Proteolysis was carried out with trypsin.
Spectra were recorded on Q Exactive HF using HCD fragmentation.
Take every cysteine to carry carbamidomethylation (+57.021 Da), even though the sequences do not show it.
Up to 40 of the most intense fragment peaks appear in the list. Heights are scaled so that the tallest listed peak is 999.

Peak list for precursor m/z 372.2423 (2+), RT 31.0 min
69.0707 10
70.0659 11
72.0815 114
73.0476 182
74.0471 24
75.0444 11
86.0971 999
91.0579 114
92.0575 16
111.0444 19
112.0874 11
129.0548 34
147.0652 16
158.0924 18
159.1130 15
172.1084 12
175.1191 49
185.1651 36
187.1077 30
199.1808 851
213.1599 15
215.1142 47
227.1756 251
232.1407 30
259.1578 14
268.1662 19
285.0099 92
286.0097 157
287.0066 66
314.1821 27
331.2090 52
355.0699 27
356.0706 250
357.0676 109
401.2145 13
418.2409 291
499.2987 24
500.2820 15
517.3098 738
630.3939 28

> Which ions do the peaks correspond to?
72.0815 imm. V
86.0971 imm. L/I
112.0874 imm. R-17
158.0924 y1-17
159.1130 internal VS-28
175.1191 y1
185.1651 internal IV-28
187.1077 internal VS
199.1808 a2
213.1599 internal IV
215.1142 y2-17
227.1756 b2
232.1407 y2
259.1578 y5(2+)
314.1821 y3-17
331.2090 y3
401.2145 y4-17
418.2409 y4
499.2987 y5-18
500.2820 y5-17
517.3098 y5
630.3939 y6

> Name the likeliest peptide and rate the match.
LIVSVGR
Confidence in the match: 0.99

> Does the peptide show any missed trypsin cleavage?
No, none.

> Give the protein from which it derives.
Dihydrolipoyl dehydrogenase (odhL, P52992), residues 275 to 281.